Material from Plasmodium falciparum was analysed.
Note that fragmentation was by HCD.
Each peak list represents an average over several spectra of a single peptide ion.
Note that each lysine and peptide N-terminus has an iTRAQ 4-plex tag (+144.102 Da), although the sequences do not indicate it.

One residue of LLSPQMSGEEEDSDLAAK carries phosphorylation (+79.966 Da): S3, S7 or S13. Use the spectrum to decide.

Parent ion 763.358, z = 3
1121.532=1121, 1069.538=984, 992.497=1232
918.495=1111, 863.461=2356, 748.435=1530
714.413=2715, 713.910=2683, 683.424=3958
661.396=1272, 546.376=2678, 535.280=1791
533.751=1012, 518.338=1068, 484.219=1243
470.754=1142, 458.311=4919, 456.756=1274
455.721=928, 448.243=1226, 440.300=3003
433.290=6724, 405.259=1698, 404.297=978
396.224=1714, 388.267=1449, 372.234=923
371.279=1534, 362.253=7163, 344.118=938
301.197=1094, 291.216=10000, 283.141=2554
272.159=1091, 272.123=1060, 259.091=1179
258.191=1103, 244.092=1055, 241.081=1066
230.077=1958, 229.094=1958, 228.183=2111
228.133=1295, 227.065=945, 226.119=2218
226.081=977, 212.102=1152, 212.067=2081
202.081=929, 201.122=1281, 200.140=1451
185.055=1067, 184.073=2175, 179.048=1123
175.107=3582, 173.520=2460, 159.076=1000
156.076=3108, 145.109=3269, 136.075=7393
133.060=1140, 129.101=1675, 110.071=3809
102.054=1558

LLSPQMS(ph)GEEEDSDLAAK, modified at S7. Compatible with b3 at 458.311 and b5 at 683.424: S7. Not compatible: S3. The ions y6 at 748.435, y7 at 863.461 and y8 at 992.497 fit S7 and not S13.

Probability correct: 99%
Interpreted peaks:
m/z 102.054: imm(E)
m/z 145.109: tag ion
m/z 258.191: b1
m/z 291.216: y1
m/z 362.253: y2
m/z 371.279: b2
m/z 433.290: y3
m/z 440.300: b3-H2O
m/z 458.311: b3
m/z 546.376: y4
m/z 661.396: y5
m/z 683.424: b5
m/z 748.435: y6
m/z 863.461: y7
m/z 992.497: y8